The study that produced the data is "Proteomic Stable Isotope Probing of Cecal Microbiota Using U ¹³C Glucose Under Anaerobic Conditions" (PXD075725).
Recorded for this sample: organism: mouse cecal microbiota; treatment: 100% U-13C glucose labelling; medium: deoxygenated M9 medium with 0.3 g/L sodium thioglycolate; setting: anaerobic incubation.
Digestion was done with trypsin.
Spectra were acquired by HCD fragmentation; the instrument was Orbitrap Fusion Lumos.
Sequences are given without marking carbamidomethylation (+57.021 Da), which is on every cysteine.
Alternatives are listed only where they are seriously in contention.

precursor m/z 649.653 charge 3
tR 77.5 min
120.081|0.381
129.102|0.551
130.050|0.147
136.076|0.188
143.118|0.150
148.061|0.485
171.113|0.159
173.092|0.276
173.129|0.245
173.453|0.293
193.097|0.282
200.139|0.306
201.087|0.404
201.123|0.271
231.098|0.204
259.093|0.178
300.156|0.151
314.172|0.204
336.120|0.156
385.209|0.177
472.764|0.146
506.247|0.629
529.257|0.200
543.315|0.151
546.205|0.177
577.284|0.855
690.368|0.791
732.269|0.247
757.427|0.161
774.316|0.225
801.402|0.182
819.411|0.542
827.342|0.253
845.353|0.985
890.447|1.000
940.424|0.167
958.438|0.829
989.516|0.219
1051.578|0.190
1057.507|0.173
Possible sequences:
1) ISDDEVDALVAELAKTEE (confidence 99%)
Modified residues: none; Molecular formula: C82H135N19O35; Explained intensity: 77%; Bonds covered: 10 of 17; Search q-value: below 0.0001; Neutral mass: 1945.937 Da; Residues the ladder does not order: I1-S2, D3-D7, K15-E17
What each peak is: 890.447 is y8, 845.353 is b8, 577.284 is y5, 958.438 is b9, 690.368 is y6, 506.247 is y4, 819.411 is y7, 148.061 is y1, 201.087 is int(AE), 200.139 is int(AK), 173.092 is int(AE-CO), 201.123 is b2, 827.342 is b8-H2O, 173.129 is a2, 774.316 is b7, 989.516 is y9, 314.172 is int(AEL), 231.098 is int(TE), 801.402 is y7-H2O, 259.093 is y2-H2O, 385.209 is int(AELA), 1057.507 is b10, 940.424 is b9-H2O, 171.113 is int(VA), 300.156 is int(DAL), 143.118 is int(VA-CO), 130.050 is y1-H2O